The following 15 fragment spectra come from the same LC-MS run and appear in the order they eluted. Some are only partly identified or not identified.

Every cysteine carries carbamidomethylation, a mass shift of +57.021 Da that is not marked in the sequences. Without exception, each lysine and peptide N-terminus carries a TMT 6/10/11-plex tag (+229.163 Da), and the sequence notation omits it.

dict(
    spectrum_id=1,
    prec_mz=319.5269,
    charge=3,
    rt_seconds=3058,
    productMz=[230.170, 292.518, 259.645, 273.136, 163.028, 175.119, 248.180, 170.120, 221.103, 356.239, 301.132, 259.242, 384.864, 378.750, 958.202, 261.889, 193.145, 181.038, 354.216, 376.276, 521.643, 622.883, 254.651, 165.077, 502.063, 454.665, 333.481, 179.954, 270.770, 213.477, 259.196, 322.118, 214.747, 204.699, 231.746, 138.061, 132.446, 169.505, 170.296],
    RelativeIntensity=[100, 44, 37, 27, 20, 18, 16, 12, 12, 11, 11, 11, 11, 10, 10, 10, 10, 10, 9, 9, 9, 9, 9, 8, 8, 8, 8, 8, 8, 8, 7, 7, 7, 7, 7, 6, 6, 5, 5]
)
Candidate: no peptide assigned

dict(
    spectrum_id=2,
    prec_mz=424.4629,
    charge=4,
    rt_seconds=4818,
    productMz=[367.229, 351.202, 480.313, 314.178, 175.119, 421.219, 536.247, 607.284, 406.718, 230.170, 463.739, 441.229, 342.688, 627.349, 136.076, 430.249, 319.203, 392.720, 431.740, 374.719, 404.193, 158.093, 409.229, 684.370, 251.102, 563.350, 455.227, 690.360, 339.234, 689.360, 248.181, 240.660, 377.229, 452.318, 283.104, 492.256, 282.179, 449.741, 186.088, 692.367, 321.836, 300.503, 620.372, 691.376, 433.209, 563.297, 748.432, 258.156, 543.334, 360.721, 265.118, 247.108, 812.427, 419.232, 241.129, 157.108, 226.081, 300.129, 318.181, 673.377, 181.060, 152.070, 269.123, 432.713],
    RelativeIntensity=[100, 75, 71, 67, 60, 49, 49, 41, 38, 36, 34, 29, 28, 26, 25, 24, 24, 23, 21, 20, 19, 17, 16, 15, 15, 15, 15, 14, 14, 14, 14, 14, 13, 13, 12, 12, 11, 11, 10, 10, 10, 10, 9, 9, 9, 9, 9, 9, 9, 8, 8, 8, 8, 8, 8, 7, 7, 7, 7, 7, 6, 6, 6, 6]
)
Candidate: none found

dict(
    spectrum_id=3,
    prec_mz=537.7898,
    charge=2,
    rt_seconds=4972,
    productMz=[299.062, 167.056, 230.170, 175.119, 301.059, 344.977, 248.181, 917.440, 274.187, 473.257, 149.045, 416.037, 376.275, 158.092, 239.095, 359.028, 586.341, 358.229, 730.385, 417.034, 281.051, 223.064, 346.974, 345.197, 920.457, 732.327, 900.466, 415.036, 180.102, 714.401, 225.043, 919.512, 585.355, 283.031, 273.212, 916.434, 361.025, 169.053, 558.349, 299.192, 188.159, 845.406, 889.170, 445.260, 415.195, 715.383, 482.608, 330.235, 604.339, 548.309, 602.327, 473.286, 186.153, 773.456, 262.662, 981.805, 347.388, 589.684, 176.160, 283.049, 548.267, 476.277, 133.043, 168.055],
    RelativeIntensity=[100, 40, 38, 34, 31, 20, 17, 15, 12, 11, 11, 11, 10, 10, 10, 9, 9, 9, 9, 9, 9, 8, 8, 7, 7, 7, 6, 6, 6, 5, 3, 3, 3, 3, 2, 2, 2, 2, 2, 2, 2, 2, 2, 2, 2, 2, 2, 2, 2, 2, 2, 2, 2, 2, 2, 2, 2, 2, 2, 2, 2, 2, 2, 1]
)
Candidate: DQLQADR
Certainty: more likely than not
Also possible: n/a
Identified fragments: 175.119 [y1]; 602.327 [y5]; 730.385 [y6]; 345.197 [b1]; 473.257 [b2]; 586.341 [b3]; 714.401 [b4]; 900.466 [b6]; 158.092 [y1-NH3]; 445.260 [a2]; 558.349 [a3]; 230.170 [tag ion]

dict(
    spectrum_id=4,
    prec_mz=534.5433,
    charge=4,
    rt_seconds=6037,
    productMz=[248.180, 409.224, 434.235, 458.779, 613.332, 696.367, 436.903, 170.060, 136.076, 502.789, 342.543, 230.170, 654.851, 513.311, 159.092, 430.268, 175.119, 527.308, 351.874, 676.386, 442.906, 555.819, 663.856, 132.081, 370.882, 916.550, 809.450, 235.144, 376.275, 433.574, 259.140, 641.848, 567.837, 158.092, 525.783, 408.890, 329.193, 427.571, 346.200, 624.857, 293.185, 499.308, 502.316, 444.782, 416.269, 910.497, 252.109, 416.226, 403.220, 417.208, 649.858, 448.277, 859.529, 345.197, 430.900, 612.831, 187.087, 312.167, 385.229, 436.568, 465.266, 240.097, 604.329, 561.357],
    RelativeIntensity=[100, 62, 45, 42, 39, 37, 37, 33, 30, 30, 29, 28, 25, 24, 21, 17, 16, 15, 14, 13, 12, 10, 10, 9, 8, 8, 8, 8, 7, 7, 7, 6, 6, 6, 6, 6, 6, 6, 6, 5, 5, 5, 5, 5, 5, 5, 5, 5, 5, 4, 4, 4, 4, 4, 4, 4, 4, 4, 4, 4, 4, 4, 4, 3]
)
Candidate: none found

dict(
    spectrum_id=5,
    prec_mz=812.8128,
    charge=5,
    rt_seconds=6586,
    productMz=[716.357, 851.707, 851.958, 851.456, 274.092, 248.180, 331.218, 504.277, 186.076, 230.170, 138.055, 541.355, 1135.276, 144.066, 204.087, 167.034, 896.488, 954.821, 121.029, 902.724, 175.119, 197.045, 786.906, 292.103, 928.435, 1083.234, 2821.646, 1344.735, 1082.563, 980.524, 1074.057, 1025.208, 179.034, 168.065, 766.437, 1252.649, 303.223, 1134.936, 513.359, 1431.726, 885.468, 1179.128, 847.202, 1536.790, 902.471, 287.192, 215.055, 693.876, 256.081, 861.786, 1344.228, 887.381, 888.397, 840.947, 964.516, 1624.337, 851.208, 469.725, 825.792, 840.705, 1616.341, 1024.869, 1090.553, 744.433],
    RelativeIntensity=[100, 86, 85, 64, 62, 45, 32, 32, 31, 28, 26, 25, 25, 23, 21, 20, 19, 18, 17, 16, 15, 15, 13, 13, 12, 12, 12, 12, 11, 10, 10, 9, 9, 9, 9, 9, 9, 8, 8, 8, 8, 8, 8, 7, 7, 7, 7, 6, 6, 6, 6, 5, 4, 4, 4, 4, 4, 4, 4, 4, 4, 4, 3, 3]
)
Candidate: unknown

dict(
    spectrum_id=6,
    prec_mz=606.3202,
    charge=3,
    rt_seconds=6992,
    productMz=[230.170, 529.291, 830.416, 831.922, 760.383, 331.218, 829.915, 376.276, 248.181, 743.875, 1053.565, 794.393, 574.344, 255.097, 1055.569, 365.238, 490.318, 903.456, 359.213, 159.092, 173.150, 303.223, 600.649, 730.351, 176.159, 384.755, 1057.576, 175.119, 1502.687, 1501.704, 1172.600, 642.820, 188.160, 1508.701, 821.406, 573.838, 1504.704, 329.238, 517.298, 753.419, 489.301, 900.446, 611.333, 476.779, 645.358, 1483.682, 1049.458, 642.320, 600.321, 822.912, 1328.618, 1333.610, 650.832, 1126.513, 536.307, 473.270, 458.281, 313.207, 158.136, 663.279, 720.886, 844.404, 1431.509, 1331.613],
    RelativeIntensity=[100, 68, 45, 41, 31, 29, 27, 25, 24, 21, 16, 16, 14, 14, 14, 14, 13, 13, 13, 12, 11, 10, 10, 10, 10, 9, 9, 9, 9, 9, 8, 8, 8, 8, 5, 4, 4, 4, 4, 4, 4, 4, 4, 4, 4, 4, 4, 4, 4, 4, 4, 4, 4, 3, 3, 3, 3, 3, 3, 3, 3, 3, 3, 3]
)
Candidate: no confident match

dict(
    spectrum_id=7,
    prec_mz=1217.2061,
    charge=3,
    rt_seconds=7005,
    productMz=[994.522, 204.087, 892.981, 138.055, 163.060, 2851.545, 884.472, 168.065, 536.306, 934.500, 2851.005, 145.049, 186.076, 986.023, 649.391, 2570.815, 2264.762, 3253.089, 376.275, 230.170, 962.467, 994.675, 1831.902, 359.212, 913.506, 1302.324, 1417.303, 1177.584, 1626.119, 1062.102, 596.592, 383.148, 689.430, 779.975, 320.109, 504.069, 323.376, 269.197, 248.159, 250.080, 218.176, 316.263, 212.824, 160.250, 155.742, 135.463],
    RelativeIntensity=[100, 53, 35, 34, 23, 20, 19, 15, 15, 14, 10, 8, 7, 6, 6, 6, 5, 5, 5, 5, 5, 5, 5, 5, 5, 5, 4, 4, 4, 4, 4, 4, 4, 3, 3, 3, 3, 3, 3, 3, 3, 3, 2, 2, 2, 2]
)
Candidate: unidentified

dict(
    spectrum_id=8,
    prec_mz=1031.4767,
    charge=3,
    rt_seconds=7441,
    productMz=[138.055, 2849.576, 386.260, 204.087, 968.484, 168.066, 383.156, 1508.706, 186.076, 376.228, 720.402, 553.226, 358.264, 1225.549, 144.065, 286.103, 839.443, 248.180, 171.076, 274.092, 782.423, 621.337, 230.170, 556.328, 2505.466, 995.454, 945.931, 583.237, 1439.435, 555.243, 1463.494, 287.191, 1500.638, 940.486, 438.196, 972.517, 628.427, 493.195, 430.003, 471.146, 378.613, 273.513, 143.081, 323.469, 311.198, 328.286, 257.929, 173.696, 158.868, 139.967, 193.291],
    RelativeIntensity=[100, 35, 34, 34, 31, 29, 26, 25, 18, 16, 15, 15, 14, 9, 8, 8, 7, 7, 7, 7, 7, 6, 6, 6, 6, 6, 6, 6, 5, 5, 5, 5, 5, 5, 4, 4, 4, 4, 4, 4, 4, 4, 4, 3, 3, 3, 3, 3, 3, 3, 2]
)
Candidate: no reliable match

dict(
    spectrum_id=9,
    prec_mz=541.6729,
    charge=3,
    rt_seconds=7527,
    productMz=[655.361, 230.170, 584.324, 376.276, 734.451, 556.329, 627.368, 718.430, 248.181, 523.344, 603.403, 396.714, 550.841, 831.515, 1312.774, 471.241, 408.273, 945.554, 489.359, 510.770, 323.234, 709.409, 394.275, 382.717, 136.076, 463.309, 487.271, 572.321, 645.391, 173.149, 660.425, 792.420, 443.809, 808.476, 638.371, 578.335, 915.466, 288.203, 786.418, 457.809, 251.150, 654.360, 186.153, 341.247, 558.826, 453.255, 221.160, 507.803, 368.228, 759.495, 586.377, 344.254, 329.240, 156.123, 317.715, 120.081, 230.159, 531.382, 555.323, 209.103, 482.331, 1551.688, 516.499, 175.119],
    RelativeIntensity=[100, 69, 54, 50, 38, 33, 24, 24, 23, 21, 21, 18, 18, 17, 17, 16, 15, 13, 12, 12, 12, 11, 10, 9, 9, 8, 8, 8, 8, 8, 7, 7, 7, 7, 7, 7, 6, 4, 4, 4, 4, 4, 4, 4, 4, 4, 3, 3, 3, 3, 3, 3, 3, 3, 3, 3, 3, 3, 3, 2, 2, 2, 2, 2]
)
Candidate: VKEVADFK
Certainty: highly likely
Also possible: n/a
Modified residues: only the fixed ones | Molecular formula: C67[13C]12H130N13[15N]3O19 | Protein: Filamin-C (FLNC, Q14315)
Identified fragments: 376.276 [y1]; 523.344 [y2]; 638.371 [y3]; 709.409 [y4]; 808.476 [y5]; 329.240 [b1]; 408.273 [b3++]; 457.809 [b4++]; 550.841 [b6++]; 120.081 [F immonium]; 230.170 [tag ion]

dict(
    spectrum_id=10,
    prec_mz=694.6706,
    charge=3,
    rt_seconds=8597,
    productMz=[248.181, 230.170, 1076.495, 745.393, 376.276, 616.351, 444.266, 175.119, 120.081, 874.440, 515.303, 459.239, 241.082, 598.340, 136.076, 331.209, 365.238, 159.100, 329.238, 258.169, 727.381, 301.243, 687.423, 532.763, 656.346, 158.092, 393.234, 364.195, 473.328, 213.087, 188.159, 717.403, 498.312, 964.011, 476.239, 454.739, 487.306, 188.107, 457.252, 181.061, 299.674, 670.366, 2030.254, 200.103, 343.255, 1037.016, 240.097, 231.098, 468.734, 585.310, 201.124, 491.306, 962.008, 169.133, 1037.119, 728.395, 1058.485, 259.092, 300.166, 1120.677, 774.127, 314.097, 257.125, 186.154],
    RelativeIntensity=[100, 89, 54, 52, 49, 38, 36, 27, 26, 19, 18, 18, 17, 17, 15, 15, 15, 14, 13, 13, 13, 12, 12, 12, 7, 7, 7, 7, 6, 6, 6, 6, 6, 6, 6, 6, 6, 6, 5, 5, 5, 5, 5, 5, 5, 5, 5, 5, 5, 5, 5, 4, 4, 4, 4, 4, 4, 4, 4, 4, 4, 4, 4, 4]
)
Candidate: none found

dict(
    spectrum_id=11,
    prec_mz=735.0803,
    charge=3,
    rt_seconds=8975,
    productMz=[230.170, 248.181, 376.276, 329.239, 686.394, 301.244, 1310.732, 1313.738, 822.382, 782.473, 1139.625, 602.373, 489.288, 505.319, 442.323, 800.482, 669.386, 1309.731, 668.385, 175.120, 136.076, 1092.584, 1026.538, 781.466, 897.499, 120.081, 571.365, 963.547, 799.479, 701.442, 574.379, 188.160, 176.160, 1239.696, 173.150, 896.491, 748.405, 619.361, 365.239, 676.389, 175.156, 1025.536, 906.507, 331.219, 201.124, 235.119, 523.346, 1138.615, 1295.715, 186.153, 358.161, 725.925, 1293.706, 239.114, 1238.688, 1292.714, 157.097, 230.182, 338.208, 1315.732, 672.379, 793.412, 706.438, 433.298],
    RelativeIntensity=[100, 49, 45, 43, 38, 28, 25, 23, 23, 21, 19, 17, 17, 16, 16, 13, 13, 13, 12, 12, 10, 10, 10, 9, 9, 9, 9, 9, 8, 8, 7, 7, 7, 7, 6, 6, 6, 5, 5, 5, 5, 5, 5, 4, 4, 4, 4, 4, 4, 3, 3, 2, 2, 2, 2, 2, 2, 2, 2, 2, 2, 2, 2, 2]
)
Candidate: no reliable match

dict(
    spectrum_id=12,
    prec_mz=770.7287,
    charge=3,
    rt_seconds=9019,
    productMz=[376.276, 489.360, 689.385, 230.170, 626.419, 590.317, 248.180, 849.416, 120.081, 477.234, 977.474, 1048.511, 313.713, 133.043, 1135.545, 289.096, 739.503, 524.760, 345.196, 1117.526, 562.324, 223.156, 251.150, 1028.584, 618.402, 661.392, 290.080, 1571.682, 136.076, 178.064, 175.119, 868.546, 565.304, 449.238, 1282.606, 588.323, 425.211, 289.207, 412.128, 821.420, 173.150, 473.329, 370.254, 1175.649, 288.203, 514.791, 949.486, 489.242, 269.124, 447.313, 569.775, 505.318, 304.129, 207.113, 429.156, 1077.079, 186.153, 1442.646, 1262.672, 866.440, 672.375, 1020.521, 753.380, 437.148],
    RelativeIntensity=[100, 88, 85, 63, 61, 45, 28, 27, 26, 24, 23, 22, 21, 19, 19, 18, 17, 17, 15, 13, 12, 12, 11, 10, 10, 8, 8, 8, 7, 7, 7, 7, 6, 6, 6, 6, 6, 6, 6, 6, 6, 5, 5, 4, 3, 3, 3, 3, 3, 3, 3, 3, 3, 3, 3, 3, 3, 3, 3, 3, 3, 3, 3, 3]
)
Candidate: no peptide assigned

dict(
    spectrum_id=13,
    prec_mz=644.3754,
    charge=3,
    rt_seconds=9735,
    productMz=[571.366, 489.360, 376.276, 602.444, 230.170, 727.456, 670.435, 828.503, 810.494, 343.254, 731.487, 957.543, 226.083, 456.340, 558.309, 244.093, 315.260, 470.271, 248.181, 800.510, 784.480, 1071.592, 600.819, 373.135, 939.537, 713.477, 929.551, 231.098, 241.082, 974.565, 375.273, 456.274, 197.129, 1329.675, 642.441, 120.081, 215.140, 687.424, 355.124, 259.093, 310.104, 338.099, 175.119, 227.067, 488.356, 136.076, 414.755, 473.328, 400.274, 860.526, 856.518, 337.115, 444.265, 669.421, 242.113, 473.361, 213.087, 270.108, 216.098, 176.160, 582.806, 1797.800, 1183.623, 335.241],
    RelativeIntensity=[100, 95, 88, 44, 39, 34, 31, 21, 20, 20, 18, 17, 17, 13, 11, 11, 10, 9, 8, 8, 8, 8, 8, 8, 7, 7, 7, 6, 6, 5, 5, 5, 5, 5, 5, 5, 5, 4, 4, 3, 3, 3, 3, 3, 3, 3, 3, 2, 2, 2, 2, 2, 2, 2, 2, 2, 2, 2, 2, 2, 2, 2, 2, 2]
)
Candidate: no reliable match

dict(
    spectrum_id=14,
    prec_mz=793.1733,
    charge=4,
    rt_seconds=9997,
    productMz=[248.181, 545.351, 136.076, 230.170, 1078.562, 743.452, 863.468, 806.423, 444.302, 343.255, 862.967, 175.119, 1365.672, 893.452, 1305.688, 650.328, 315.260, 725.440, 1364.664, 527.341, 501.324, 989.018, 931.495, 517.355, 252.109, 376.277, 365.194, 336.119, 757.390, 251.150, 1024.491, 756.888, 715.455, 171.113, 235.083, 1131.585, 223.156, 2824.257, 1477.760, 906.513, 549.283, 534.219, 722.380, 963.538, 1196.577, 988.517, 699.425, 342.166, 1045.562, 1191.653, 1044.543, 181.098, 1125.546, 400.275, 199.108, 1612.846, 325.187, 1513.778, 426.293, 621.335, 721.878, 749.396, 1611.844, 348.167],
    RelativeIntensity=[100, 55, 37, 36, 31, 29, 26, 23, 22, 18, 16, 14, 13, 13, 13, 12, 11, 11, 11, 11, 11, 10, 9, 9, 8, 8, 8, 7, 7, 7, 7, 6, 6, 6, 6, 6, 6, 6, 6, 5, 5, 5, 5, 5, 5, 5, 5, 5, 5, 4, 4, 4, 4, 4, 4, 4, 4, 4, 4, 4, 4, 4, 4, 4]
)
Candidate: not identified

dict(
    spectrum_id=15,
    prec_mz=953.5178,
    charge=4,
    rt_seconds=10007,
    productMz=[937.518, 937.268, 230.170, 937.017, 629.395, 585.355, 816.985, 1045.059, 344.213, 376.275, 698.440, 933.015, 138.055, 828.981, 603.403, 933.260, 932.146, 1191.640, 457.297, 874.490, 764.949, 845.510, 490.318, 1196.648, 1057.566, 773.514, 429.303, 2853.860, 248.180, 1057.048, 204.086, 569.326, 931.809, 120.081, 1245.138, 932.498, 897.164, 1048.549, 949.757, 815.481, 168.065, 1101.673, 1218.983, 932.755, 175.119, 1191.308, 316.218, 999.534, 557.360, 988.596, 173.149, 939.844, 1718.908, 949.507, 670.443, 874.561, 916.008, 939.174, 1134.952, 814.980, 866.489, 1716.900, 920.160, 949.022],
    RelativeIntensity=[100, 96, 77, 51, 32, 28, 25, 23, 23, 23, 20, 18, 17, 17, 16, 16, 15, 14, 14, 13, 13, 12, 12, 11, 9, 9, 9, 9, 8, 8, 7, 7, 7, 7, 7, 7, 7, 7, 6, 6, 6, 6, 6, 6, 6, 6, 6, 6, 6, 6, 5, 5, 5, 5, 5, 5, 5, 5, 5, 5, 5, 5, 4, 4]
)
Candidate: unidentified

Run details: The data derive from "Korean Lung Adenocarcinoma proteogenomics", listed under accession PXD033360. organism=Homo sapiens. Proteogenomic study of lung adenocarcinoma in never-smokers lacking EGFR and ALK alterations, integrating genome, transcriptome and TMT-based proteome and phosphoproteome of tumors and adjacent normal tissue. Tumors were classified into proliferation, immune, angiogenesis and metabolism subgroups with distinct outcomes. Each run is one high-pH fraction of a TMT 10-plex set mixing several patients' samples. Sample conditions: material: lung tissue; clinical group: never-smoker lung adenocarcinoma without EGFR or ALK alteration; extract: tryptic peptides, high-pH reversed-phase fraction, global proteome; fraction: 10. Cleaved with trypsin. These are HCD spectra acquired on Q Exactive.